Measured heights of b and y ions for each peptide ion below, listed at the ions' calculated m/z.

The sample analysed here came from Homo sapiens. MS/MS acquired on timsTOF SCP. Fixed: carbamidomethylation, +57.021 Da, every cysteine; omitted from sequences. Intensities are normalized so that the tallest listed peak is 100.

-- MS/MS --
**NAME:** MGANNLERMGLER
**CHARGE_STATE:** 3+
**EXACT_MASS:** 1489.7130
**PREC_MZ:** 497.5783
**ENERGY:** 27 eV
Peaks
peak_mz = 260.106, I = 22.1, ion = b3
peak_mz = 304.162, I = 6.3, ion = y2
peak_mz = 374.149, I = 10.4, ion = b4
peak_mz = 381.208, I = 27.7, ion = y6^2+
peak_mz = 417.246, I = 11.9, ion = y3
peak_mz = 443.714, I = 16.9, ion = b8^2+
peak_mz = 445.729, I = 16.0, ion = y7^2+
peak_mz = 474.267, I = 27.2, ion = y4
peak_mz = 488.192, I = 16.7, ion = b5
peak_mz = 502.271, I = 31.3, ion = y8^2+
peak_mz = 559.293, I = 35.8, ion = y9^2+
peak_mz = 605.308, I = 7.9, ion = y5
peak_mz = 616.314, I = 40.3, ion = y10^2+
peak_mz = 651.833, I = 27.9, ion = y11^2+
peak_mz = 680.344, I = 100.0, ion = y12^2+
peak_mz = 761.409, I = 9.9, ion = y6
peak_mz = 886.420, I = 9.5, ion = b8

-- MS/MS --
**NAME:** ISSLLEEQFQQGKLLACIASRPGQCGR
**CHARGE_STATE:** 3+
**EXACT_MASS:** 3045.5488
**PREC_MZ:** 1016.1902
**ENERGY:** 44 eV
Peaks
peak_mz = 288.155, I = 32.2, ion = b3
peak_mz = 401.239, I = 70.0, ion = b4
peak_mz = 494.741, I = 60.0, ion = y9^2+
peak_mz = 514.324, I = 48.9, ion = b5
peak_mz = 643.366, I = 25.6, ion = b6
peak_mz = 666.817, I = 100.0, ion = y12^2+
peak_mz = 674.304, I = 21.1, ion = y6
peak_mz = 723.359, I = 55.6, ion = y13^2+
peak_mz = 772.409, I = 10.0, ion = b7
peak_mz = 843.948, I = 70.0, ion = y15^2+
peak_mz = 872.459, I = 51.1, ion = y16^2+
peak_mz = 917.437, I = 41.1, ion = y8
peak_mz = 936.488, I = 67.8, ion = y17^2+
peak_mz = 973.506, I = 58.9, ion = b17^2+
peak_mz = 1000.517, I = 63.3, ion = y18^2+
peak_mz = 1074.052, I = 45.6, ion = y19^2+

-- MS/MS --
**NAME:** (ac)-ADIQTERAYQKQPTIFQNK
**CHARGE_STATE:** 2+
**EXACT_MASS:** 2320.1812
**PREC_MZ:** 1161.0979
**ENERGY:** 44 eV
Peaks
peak_mz = 261.156, I = 31.2, ion = y2
peak_mz = 389.214, I = 100.0, ion = y3
peak_mz = 536.283, I = 31.2, ion = y4
peak_mz = 571.272, I = 47.3, ion = b5
peak_mz = 847.467, I = 66.9, ion = y7
peak_mz = 856.416, I = 34.8, ion = b7
peak_mz = 1218.575, I = 24.1, ion = b10

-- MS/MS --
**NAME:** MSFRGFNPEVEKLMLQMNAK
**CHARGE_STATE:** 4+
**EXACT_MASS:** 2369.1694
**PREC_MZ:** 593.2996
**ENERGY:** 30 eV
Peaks
peak_mz = 332.193, I = 64.8, ion = y3
peak_mz = 420.695, I = 53.7, ion = b7^2+
peak_mz = 463.233, I = 21.0, ion = y4
peak_mz = 469.221, I = 34.6, ion = b8^2+
peak_mz = 522.249, I = 5.6, ion = b4
peak_mz = 533.742, I = 24.1, ion = b9^2+
peak_mz = 538.801, I = 100.0, ion = y9^2+
peak_mz = 591.292, I = 34.0, ion = y5
peak_mz = 603.323, I = 54.9, ion = y10^2+
peak_mz = 652.857, I = 51.2, ion = y11^2+
peak_mz = 704.376, I = 29.6, ion = y6
peak_mz = 717.378, I = 53.1, ion = y12^2+
peak_mz = 726.339, I = 7.4, ion = b6
peak_mz = 765.905, I = 42.6, ion = y13^2+
peak_mz = 840.382, I = 17.3, ion = b7
peak_mz = 937.435, I = 25.9, ion = b8
peak_mz = 948.501, I = 21.0, ion = y8
peak_mz = 954.479, I = 33.3, ion = b16^2+
peak_mz = 1076.595, I = 21.6, ion = y9
peak_mz = 1165.546, I = 29.0, ion = b10
peak_mz = 1205.638, I = 5.6, ion = y10

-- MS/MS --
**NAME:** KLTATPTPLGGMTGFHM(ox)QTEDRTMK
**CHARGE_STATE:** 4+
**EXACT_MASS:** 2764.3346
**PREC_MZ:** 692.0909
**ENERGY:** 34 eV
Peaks
peak_mz = 343.234, I = 53.9, ion = b3
peak_mz = 357.213, I = 49.0, ion = b7^2+
peak_mz = 414.271, I = 34.6, ion = b4
peak_mz = 515.319, I = 100.0, ion = b5
peak_mz = 535.302, I = 36.5, ion = y4
peak_mz = 612.372, I = 46.1, ion = b6
peak_mz = 646.790, I = 19.2, ion = y10^2+
peak_mz = 650.329, I = 53.9, ion = y5
peak_mz = 713.419, I = 97.1, ion = b7
peak_mz = 799.359, I = 73.1, ion = y13^2+
peak_mz = 921.900, I = 42.3, ion = y16^2+
peak_mz = 923.556, I = 50.0, ion = b9
peak_mz = 980.578, I = 18.3, ion = b10
peak_mz = 1008.478, I = 51.9, ion = y8
peak_mz = 1026.969, I = 25.0, ion = y18^2+
peak_mz = 1037.599, I = 29.8, ion = b11
peak_mz = 1058.514, I = 33.6, ion = b20^2+
peak_mz = 1077.492, I = 35.6, ion = y19^2+
peak_mz = 1155.513, I = 39.4, ion = y9
peak_mz = 1326.709, I = 8.7, ion = b14

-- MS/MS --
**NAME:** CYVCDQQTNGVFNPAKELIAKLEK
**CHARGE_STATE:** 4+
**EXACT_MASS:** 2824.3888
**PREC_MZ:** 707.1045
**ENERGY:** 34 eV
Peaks
peak_mz = 324.101, I = 95.5, ion = b2
peak_mz = 389.239, I = 56.8, ion = y3
peak_mz = 423.170, I = 80.7, ion = b3
peak_mz = 517.334, I = 76.1, ion = y4
peak_mz = 536.342, I = 51.1, ion = y9^2+
peak_mz = 583.200, I = 100.0, ion = b4
peak_mz = 588.372, I = 54.6, ion = y5
peak_mz = 620.387, I = 64.8, ion = y11^2+
peak_mz = 677.409, I = 75.0, ion = y12^2+
peak_mz = 698.227, I = 45.5, ion = b5
peak_mz = 701.456, I = 52.3, ion = y6
peak_mz = 750.943, I = 56.8, ion = y13^2+
peak_mz = 814.540, I = 60.2, ion = y7
peak_mz = 826.286, I = 64.8, ion = b6
peak_mz = 828.988, I = 43.2, ion = y15^2+
peak_mz = 886.009, I = 12.5, ion = y16^2+
peak_mz = 943.582, I = 39.8, ion = y8
peak_mz = 1064.592, I = 44.3, ion = y19^2+
peak_mz = 1226.457, I = 39.8, ion = b10
peak_mz = 1239.767, I = 37.5, ion = y11

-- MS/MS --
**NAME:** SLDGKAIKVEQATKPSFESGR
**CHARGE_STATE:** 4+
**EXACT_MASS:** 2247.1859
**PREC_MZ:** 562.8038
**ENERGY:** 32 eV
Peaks
peak_mz = 316.150, I = 39.2, ion = b3
peak_mz = 319.172, I = 49.6, ion = y3
peak_mz = 343.198, I = 36.8, ion = b7^2+
peak_mz = 373.172, I = 33.6, ion = b4
peak_mz = 390.188, I = 78.4, ion = y7^2+
peak_mz = 448.215, I = 88.0, ion = y4
peak_mz = 501.267, I = 38.4, ion = b5
peak_mz = 521.301, I = 52.8, ion = b10^2+
peak_mz = 540.278, I = 36.0, ion = y10^2+
peak_mz = 572.304, I = 69.6, ion = b6
peak_mz = 595.283, I = 35.2, ion = y5
peak_mz = 604.307, I = 18.4, ion = y11^2+
peak_mz = 668.828, I = 68.0, ion = y12^2+
peak_mz = 682.315, I = 100.0, ion = y6
peak_mz = 685.388, I = 52.0, ion = b7
peak_mz = 718.362, I = 56.0, ion = y13^2+
peak_mz = 779.368, I = 88.8, ion = y7
peak_mz = 782.410, I = 40.8, ion = y14^2+
peak_mz = 874.471, I = 33.6, ion = y16^2+
peak_mz = 907.463, I = 7.2, ion = y8
peak_mz = 912.551, I = 37.6, ion = b9
peak_mz = 1008.511, I = 30.4, ion = y9
peak_mz = 1079.548, I = 7.2, ion = y10

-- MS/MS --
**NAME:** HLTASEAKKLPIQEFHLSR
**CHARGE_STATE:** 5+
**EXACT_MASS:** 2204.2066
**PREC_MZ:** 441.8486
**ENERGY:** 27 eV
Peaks
peak_mz = 212.121, I = 44.0, ion = b4^2+
peak_mz = 251.150, I = 40.7, ion = b2
peak_mz = 256.651, I = 56.0, ion = y4^2+
peak_mz = 262.151, I = 43.3, ion = y2
peak_mz = 330.185, I = 48.0, ion = y5^2+
peak_mz = 352.198, I = 38.7, ion = b3
peak_mz = 375.235, I = 100.0, ion = y3
peak_mz = 394.706, I = 63.3, ion = y6^2+
peak_mz = 423.235, I = 42.0, ion = b4
peak_mz = 458.735, I = 46.7, ion = y7^2+
peak_mz = 483.772, I = 86.0, ion = b9^2+
peak_mz = 510.267, I = 43.3, ion = b5
peak_mz = 512.294, I = 52.0, ion = y4
peak_mz = 540.314, I = 60.6, ion = b10^2+
peak_mz = 563.804, I = 40.7, ion = y9^2+
peak_mz = 620.346, I = 16.7, ion = y10^2+
peak_mz = 639.310, I = 27.3, ion = b6
peak_mz = 659.362, I = 31.3, ion = y5
peak_mz = 684.393, I = 26.0, ion = y11^2+
peak_mz = 710.347, I = 26.7, ion = b7
peak_mz = 788.405, I = 22.7, ion = y6
peak_mz = 838.442, I = 32.7, ion = b8
peak_mz = 847.467, I = 48.0, ion = b15^2+
peak_mz = 916.464, I = 14.7, ion = y7
peak_mz = 1029.548, I = 38.0, ion = y8
peak_mz = 1126.600, I = 16.7, ion = y9

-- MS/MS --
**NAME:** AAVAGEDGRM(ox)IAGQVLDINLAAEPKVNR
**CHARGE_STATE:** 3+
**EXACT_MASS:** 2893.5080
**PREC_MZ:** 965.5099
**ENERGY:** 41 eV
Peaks
peak_mz = 242.150, I = 69.7, ion = b3
peak_mz = 289.162, I = 83.8, ion = y2
peak_mz = 313.187, I = 49.5, ion = b4
peak_mz = 370.208, I = 80.8, ion = b5
peak_mz = 388.230, I = 37.4, ion = y3
peak_mz = 407.233, I = 61.6, ion = y7^2+
peak_mz = 442.751, I = 63.6, ion = y8^2+
peak_mz = 487.722, I = 62.6, ion = b10^2+
peak_mz = 499.251, I = 56.5, ion = b6
peak_mz = 544.264, I = 84.9, ion = b11^2+
peak_mz = 579.782, I = 78.8, ion = b12^2+
peak_mz = 608.293, I = 58.6, ion = b13^2+
peak_mz = 613.378, I = 54.5, ion = y5
peak_mz = 672.322, I = 30.3, ion = b14^2+
peak_mz = 721.856, I = 69.7, ion = b15^2+
peak_mz = 726.912, I = 61.6, ion = y13^2+
peak_mz = 742.421, I = 38.4, ion = y6
peak_mz = 776.446, I = 81.8, ion = y14^2+
peak_mz = 778.398, I = 55.6, ion = b16^2+
peak_mz = 813.458, I = 48.5, ion = y7
peak_mz = 868.986, I = 59.6, ion = y16^2+
peak_mz = 884.495, I = 64.6, ion = y8
peak_mz = 997.579, I = 55.6, ion = y9
peak_mz = 1006.018, I = 100.0, ion = b20^2+
peak_mz = 1111.622, I = 34.4, ion = y10
peak_mz = 1158.557, I = 35.4, ion = b12
peak_mz = 1224.706, I = 50.5, ion = y11

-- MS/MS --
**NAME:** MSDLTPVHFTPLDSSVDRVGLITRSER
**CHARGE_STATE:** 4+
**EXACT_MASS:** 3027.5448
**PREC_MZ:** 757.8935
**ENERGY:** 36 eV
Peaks
peak_mz = 334.107, I = 39.1, ion = b3
peak_mz = 381.217, I = 43.0, ion = y6^2+
peak_mz = 391.194, I = 32.2, ion = y3
peak_mz = 447.191, I = 46.9, ion = b4
peak_mz = 466.270, I = 35.2, ion = y8^2+
peak_mz = 548.238, I = 100.0, ion = b5
peak_mz = 565.271, I = 27.4, ion = b10^2+
peak_mz = 593.854, I = 37.0, ion = y10^2+
peak_mz = 645.291, I = 20.9, ion = b6
peak_mz = 648.342, I = 23.5, ion = y5
peak_mz = 744.360, I = 22.6, ion = b7
peak_mz = 744.418, I = 17.4, ion = y13^2+
peak_mz = 761.426, I = 21.7, ion = y6
peak_mz = 787.934, I = 39.1, ion = y14^2+
peak_mz = 845.448, I = 24.8, ion = y15^2+
peak_mz = 864.419, I = 21.3, ion = b16^2+
peak_mz = 881.419, I = 4.3, ion = b8
peak_mz = 901.990, I = 24.4, ion = y16^2+
peak_mz = 950.516, I = 17.0, ion = y17^2+
peak_mz = 1001.040, I = 21.3, ion = y18^2+
peak_mz = 1028.487, I = 24.8, ion = b9
peak_mz = 1129.535, I = 18.3, ion = b10

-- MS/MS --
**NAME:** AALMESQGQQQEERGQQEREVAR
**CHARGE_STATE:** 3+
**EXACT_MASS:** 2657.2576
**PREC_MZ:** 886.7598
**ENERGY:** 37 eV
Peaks
peak_mz = 256.166, I = 53.1, ion = b3
peak_mz = 315.688, I = 100.0, ion = y5^2+
peak_mz = 345.224, I = 54.0, ion = y3
peak_mz = 387.206, I = 60.2, ion = b4
peak_mz = 474.267, I = 57.5, ion = y4
peak_mz = 536.778, I = 25.7, ion = y9^2+
peak_mz = 614.829, I = 51.3, ion = y10^2+
peak_mz = 679.350, I = 34.5, ion = y11^2+
peak_mz = 743.871, I = 47.8, ion = y12^2+
peak_mz = 886.405, I = 100.0, ion = b16^2+
peak_mz = 887.469, I = 54.9, ion = y7
peak_mz = 964.470, I = 52.2, ion = y16^2+
peak_mz = 1136.537, I = 67.2, ion = y19^2+

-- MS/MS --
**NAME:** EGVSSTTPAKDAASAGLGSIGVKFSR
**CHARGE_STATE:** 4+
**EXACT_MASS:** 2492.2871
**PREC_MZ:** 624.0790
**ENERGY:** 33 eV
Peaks
peak_mz = 262.151, I = 79.2, ion = y2
peak_mz = 286.140, I = 38.5, ion = b3
peak_mz = 347.206, I = 36.2, ion = y6^2+
peak_mz = 409.219, I = 100.0, ion = y3
peak_mz = 447.264, I = 50.0, ion = y8^2+
peak_mz = 460.204, I = 29.2, ion = b5
peak_mz = 475.775, I = 46.9, ion = y9^2+
peak_mz = 532.317, I = 53.1, ion = y10^2+
peak_mz = 537.314, I = 20.0, ion = y4
peak_mz = 560.827, I = 56.2, ion = y11^2+
peak_mz = 596.346, I = 58.4, ion = y12^2+
peak_mz = 636.383, I = 50.8, ion = y5
peak_mz = 639.862, I = 91.6, ion = y13^2+
peak_mz = 675.380, I = 54.6, ion = y14^2+
peak_mz = 693.404, I = 51.6, ion = y6
peak_mz = 710.899, I = 53.9, ion = y15^2+
peak_mz = 768.412, I = 33.8, ion = y16^2+
peak_mz = 772.384, I = 61.5, ion = b17^2+
peak_mz = 806.488, I = 71.5, ion = y7
peak_mz = 832.460, I = 60.0, ion = y17^2+
peak_mz = 893.520, I = 25.4, ion = y8
peak_mz = 916.505, I = 29.2, ion = y19^2+
peak_mz = 950.542, I = 44.6, ion = y9
peak_mz = 1073.511, I = 20.0, ion = b11
peak_mz = 1120.647, I = 63.9, ion = y11

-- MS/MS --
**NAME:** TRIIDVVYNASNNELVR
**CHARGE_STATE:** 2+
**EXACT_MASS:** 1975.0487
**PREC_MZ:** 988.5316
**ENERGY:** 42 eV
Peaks
peak_mz = 387.271, I = 38.5, ion = y3
peak_mz = 599.351, I = 100.0, ion = b5
peak_mz = 630.357, I = 31.2, ion = y5
peak_mz = 698.420, I = 16.4, ion = b6
peak_mz = 797.488, I = 27.9, ion = b7
peak_mz = 902.469, I = 18.0, ion = y8
peak_mz = 960.551, I = 9.0, ion = b8
peak_mz = 1016.512, I = 27.9, ion = y9
peak_mz = 1074.594, I = 18.0, ion = b9
peak_mz = 1179.575, I = 43.4, ion = y10
peak_mz = 1278.644, I = 47.5, ion = y11